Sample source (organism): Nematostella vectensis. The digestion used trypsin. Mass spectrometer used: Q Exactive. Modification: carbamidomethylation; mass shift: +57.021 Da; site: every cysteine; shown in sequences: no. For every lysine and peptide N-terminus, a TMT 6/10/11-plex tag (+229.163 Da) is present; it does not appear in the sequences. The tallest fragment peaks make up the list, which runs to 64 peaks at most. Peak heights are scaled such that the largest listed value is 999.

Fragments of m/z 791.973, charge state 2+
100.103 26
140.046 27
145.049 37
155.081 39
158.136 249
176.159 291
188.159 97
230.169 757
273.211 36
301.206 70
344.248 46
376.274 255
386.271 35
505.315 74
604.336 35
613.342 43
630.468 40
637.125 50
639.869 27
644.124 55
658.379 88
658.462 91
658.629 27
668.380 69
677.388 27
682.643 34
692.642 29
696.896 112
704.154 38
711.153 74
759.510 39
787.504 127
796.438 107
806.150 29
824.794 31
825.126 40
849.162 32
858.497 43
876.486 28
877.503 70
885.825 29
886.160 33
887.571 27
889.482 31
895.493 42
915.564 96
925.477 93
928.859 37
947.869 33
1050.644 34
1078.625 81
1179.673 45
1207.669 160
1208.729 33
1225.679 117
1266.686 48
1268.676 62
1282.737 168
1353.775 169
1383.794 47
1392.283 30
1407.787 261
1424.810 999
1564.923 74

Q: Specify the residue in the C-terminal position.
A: Lysine, written K.

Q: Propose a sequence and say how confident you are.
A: AKEQYEK
Conf.: 99%

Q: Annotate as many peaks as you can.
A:
- 230.169: tag ion
- 273.211: a1
- 301.206: b1
- 376.274: y1
- 505.315: y2
- 604.336: b6++
- 630.468: a2
- 658.462: b2
- 668.380: y3
- 759.510: a3
- 787.504: b3
- 796.438: y4
- 887.571: a4
- 915.564: b4
- 925.477: y5
- 1078.625: b5
- 1179.673: a6
- 1207.669: b6
- 1282.737: y6

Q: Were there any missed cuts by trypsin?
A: After K2; 1 in total.

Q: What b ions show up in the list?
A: b1, b2, b3, b4, b5 and b6.

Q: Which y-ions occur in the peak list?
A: y1, y2, y3, y4, y5 and y6.